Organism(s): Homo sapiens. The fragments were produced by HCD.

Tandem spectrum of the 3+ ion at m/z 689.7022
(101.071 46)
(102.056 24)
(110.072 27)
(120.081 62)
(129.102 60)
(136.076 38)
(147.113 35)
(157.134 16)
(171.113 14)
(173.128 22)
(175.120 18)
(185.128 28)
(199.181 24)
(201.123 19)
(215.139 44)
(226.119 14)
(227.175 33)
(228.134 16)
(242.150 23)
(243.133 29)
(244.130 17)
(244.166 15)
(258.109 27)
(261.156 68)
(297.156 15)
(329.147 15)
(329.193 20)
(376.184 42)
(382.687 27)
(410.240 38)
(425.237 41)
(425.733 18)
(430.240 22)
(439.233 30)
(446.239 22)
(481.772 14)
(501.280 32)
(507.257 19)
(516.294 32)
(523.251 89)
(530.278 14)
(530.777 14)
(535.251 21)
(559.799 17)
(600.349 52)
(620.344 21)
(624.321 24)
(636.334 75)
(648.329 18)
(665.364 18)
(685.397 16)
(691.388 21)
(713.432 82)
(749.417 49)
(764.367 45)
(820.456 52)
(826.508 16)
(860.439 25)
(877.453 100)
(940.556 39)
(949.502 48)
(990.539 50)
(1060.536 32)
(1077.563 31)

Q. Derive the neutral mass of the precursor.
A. 2066.085 Da, where the mass equals 3 times (m/z − 1.00728).

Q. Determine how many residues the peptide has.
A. 17 residues in total.

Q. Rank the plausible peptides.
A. LEQQHQLIQEALIFDNK
Conf.: 99%
Could also be: none in contention

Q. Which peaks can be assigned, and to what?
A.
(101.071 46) immonium Q
(102.056 24) immonium E
(110.072 27) immonium H
(120.081 62) immonium F
(129.102 60) y1-H2O
(136.076 38) ?
(147.113 35) y1
(157.134 16) int AL-CO
(171.113 14) ?
(173.128 22) ?
(175.120 18) ?
(185.128 28) int AL
(199.181 24) int LI-CO
(201.123 19) ?
(215.139 44) a2
(226.119 14) ?
(227.175 33) int LI
(228.134 16) ?
(242.150 23) int QL
(243.133 29) b2
(244.130 17) y2-NH3
(244.166 15) ?
(258.109 27) int EQ
(261.156 68) y2
(297.156 15) ?
(329.147 15) int QEA
(329.193 20) ?
(376.184 42) y3
(382.687 27) b6++
(410.240 38) ?
(425.237 41) ?
(425.733 18) ?
(430.240 22) ?
(439.233 30) b7++
(446.239 22) ?
(481.772 14) ?
(501.280 32) ?
(507.257 19) ?
(516.294 32) ?
(523.251 89) y4
(530.278 14) y9-H2O++
(530.777 14) y9-NH3++
(535.251 21) ?
(559.799 17) b9++
(600.349 52) ?
(620.344 21) ?
(624.321 24) b10++
(636.334 75) y5
(648.329 18) ?
(665.364 18) ?
(685.397 16) ?
(691.388 21) ?
(713.432 82) ?
(749.417 49) y6
(764.367 45) b6
(820.456 52) y7
(826.508 16) ?
(860.439 25) b7-NH3
(877.453 100) b7
(940.556 39) ?
(949.502 48) y8
(990.539 50) b8
(1060.536 32) y9-NH3
(1077.563 31) y9

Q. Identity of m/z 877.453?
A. You are looking at b7 at m/z 877.453, which corresponds to the first 7 residues (LEQQHQL), charge 1+.

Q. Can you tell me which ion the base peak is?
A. For m/z 877.453, the assignment is b7: the first 7 residues (LEQQHQL), charge 1+.

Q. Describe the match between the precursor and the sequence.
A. Calc. m/z 689.7005, error +2.5 ppm.

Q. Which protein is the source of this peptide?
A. Alpha-actinin-4 (ACTN4, O43707), residues 707 to 723.